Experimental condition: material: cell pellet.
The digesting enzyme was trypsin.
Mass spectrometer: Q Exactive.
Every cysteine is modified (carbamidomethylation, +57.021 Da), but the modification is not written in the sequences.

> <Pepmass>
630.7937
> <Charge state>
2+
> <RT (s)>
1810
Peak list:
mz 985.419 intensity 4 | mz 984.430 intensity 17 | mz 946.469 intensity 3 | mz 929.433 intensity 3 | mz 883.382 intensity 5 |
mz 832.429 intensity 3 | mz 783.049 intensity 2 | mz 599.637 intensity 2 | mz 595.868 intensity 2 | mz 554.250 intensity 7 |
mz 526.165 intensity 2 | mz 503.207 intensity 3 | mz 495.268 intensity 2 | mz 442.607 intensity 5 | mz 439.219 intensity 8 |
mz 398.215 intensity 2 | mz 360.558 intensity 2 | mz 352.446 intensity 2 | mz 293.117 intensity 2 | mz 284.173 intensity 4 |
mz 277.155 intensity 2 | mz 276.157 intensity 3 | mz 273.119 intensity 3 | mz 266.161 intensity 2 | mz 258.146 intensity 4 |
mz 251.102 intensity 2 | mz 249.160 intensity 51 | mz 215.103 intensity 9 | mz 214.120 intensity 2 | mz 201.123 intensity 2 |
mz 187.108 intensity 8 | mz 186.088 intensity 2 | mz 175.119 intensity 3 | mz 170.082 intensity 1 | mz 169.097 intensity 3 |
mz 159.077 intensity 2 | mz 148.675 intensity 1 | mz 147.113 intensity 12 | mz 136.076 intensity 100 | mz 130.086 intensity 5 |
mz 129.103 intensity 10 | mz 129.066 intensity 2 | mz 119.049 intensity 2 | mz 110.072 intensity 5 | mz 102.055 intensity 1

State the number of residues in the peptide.
Number of residues: 11.

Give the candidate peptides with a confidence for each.
YITGNASDYEK
Confidence: confident

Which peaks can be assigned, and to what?
y1 = 147.113, y2 = 276.157, y3 = 439.219, y4 = 554.250, y8 = 883.382, y9 = 984.430, b2 = 277.155, b9 = 985.419, y1-H2O = 129.103, y1-NH3 = 130.086, y2-H2O = 258.146, a2 = 249.160, internal TG = 159.077, internal NA = 186.088, internal TGN = 273.119, E immonium = 102.055, Y immonium = 136.076

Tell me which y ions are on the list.
y1, y2, y3, y4, y8 and y9.